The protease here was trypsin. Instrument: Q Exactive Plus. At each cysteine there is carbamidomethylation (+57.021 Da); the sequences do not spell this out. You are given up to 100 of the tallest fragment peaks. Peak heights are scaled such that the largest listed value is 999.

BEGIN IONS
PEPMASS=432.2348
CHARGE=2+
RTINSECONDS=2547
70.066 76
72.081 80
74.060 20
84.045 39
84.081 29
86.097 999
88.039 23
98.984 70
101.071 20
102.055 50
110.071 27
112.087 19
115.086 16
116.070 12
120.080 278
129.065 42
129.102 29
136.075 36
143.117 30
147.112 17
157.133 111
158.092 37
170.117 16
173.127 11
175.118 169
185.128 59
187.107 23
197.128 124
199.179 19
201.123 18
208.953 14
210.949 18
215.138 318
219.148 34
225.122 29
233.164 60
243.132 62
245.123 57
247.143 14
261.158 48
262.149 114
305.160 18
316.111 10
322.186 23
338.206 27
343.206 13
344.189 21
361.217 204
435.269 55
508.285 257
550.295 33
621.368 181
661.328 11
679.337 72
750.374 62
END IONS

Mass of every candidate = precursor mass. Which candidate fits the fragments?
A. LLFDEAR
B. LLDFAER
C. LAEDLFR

Answer: C
For the b and y ions, the match counts are 2 for A, 2 for B and 7 for C.

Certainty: 99%
Ions assigned: Imm-L/I = 86.097 | Imm-F = 120.080 | y1 = 175.118 | a2 = 157.133 | y5 = 679.337 | y6 = 750.374 | int(LF-CO) = 233.164 | b2 = 185.128 | y3 = 435.269 | Imm-E = 102.055 | int(LF) = 261.158 | Imm-E-H2O = 84.045 | y1-NH3 = 158.092 | y4 = 550.295 | Imm-D = 88.039 | y2 = 322.186 | Imm-R-NH3 = 112.087 | y2-NH3 = 305.160 | y5-H2O = 661.328 | int(AED) = 316.111